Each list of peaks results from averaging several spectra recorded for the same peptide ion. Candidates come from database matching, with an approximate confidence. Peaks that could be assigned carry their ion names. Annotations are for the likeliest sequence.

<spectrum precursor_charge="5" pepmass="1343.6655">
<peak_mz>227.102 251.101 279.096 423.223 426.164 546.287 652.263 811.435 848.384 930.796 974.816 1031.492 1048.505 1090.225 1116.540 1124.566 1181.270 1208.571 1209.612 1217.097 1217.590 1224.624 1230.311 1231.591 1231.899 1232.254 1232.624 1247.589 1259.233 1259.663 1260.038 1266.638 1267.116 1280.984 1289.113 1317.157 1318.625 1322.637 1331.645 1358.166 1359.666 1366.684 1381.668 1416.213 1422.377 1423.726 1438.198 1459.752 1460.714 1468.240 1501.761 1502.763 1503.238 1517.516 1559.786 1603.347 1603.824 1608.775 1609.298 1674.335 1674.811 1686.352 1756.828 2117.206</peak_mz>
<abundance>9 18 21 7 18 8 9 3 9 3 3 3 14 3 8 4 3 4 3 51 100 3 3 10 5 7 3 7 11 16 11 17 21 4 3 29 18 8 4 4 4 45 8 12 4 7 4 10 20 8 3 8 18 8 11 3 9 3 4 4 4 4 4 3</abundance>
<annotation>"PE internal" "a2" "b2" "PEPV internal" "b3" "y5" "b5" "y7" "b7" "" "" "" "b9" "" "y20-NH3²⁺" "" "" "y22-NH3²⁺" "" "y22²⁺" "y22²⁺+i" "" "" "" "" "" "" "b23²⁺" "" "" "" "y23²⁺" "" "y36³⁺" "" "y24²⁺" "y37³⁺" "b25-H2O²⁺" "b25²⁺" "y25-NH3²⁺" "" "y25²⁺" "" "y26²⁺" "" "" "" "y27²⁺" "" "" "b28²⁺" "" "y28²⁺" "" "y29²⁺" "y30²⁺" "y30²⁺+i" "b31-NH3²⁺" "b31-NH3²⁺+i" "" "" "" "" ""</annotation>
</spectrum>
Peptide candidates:
1. DYFPEPVTVSWN[+0.9840]SGALTSGVHTFPAVLQSSGLYSLSSVVTVPSSSLGTQTYIC[+57.0215]NVNHKPSNTK - more likely than not
2. DYFPEPVTVSWNSGALTSGVHTFPAVLQ[+0.9840]SSGLYSLSSVVTVPSSSLGTQTYIC[+57.0215]NVNHKPSNTK - less likely
The site of the modification is ambiguous.

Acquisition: Fragmentation was done with HCD.